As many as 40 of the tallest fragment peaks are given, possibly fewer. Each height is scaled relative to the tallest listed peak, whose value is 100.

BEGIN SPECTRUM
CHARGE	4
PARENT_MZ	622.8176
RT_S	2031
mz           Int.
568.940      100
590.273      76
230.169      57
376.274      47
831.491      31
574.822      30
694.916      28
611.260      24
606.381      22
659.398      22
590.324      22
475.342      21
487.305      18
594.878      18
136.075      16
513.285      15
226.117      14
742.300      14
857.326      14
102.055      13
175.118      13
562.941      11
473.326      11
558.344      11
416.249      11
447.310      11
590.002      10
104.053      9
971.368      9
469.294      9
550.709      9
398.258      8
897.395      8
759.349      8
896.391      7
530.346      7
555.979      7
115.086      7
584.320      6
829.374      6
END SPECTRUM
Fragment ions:
* 102.06 = E immonium
* 104.05 = M immonium
* 230.17 = cleaved tag
* 376.27 = y1
* 398.26 = b2-H3PO4
* 416.25 = y5²⁺
* 475.34 = y2
* 513.29 = b3-H3PO4
* 558.34 = int. AEK(+229.16)
* 594.88 = y6²⁺
* 606.38 = y3
* 611.26 = b3
* 659.40 = y7²⁺
* 694.92 = y8²⁺
* 742.30 = b4
* 759.35 = b5-H3PO4
* 829.37 = b10²⁺
* 831.49 = y5
* 857.33 = b5
* 971.37 = b6
Suggested sequence: (+229.16)-S(+79.97)VDMDNEAEK(+229.16)PQMVK(+229.16)
Probability: 99%
Modifications: a TMT 6/10/11-plex tag on the N-terminus, phosphorylation on S1, a TMT 6/10/11-plex tag on K10 and a TMT 6/10/11-plex tag on K15
Mass error: +2.2 ppm
Protein match: SH3 domain-containing kinase-binding protein 1 isoform X1 (sh3kbp1, A0AC58IRQ0)
Protein's organism: Danio rerio
Order not fixed by the main ion series: S1-D3, P11-Q12

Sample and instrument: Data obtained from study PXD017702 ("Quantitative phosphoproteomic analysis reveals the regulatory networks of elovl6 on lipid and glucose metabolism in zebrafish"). Taxon: Danio rerio. Liver lysis in 8 M urea, trypsin digestion, TMT labelling and pooling, high-pH reverse-phase fractionation into 6 fractions, IMAC phosphopeptide enrichment; nanoLC (EASY-nLC 1000) Q Exactive Plus DDA, HCD. Conditions of this sample: material: liver; extract: IMAC phosphopeptide enrichment; tmt mix: wild type and elovl6 knockout livers. Digested with trypsin. Tandem mass spectra were obtained on Q Exactive Plus by means of HCD fragmentation.